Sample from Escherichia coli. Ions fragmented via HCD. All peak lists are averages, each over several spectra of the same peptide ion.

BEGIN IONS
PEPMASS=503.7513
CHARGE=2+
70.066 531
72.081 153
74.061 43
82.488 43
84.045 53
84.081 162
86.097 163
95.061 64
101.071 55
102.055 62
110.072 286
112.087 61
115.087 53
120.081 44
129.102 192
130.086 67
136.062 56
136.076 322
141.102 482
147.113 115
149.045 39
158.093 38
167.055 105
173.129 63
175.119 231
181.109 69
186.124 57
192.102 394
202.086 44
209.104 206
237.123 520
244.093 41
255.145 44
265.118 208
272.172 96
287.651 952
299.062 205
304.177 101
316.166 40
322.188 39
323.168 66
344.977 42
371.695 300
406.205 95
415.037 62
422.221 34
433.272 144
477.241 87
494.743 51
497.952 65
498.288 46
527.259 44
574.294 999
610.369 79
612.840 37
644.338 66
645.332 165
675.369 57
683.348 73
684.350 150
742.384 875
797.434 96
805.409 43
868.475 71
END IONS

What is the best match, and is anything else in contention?
YTPAPASGSR, 0.99

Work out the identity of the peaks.
70.066,imm. P
74.061,imm. T
112.087,imm. R-NH3
136.076,imm. Y
158.093,y1-NH3+
175.119,y1+
237.123,a2+
265.118,b2+
287.651,y6++
323.168,y7++
371.695,y8++
406.205,y4+
422.221,y9++
477.241,y5+
494.743,p-H2O++
574.294,y6+
645.332,y7+
742.384,y8+

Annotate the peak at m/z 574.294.
m/z 574.294 is identified as y6+, representing the last 6 residues (PASGSR), charge 1+.

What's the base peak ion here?
The ion at m/z 574.294 is y6+, corresponding to the last 6 residues (PASGSR), charge 1+.